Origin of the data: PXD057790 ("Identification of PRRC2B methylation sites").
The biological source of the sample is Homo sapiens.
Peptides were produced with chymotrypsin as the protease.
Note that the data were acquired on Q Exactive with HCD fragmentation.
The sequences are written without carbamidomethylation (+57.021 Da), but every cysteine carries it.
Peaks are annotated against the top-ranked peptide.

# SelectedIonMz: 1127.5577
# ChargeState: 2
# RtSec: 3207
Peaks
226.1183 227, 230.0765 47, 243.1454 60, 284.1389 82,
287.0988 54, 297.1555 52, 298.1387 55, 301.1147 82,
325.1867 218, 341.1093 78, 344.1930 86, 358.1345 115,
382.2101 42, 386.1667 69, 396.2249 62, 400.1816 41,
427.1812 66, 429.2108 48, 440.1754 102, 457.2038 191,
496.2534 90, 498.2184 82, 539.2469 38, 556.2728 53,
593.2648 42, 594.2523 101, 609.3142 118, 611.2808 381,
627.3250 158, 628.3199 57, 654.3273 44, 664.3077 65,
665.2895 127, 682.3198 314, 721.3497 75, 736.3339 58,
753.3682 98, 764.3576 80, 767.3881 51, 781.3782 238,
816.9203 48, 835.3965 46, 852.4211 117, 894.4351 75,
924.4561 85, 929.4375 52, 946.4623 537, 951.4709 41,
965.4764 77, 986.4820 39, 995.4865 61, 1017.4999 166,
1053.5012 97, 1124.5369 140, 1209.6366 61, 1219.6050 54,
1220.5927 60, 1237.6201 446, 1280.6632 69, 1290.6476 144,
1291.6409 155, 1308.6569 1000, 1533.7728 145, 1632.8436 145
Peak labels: 226.1183: b2-NH3 | 230.0765: int. ND | 243.1454: b2 | 284.1389: int. PW | 287.0988: int. GND | 297.1555: int. APQ | 298.1387: int. PEA | 301.1147: int. NDA | 325.1867: int. PQV | 344.1930: b3 | 358.1345: int. GNDA | 382.2101: int. PQVG | 386.1667: int. VGND | 396.2249: int. APQV | 400.1816: int. NDAV | 427.1812: int. PEAE | 496.2534: int. PQVGN | 498.2184: int. PEAEA | 609.3142: b5-H2O | 611.2808: int. PQVGND | 627.3250: b5 | 721.3497: y7 | 767.3881: b14²⁺ | 816.9203: b15²⁺ | 924.4561: b8 | 929.4375: y9-NH3 | 946.4623: y9 | 986.4820: b19-H2O²⁺ | 995.4865: b19²⁺ | 1017.4999: y10 | 1053.5012: b9 | 1124.5369: b10 | 1219.6050: b11-H2O | 1220.5927: b11-NH3 | 1237.6201: b11 | 1280.6632: a12 | 1290.6476: b12-H2O | 1291.6409: b12-NH3 | 1308.6569: b12 | 1533.7728: b14 | 1632.8436: b15
Peptide: KNTPWPEAEAIAPQVGNDAVF, almost certain, 99%
Modified residues: none
Chemical formula: C102H152N26O32
Error: -2.5 ppm
Backbone bonds with an ion: 11 of 20
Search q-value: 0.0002
Protein: Eukaryotic translation initiation factor 3 subunit L (EIF3L, Q9Y262)
Position in protein: 108-128
Taxon: Homo sapiens
Precursor neutral mass: 2253.101 Da
Order taken from the database: K1-N2, P4-W5, P6-A8, P13-Q14, G16-A19, V20-F21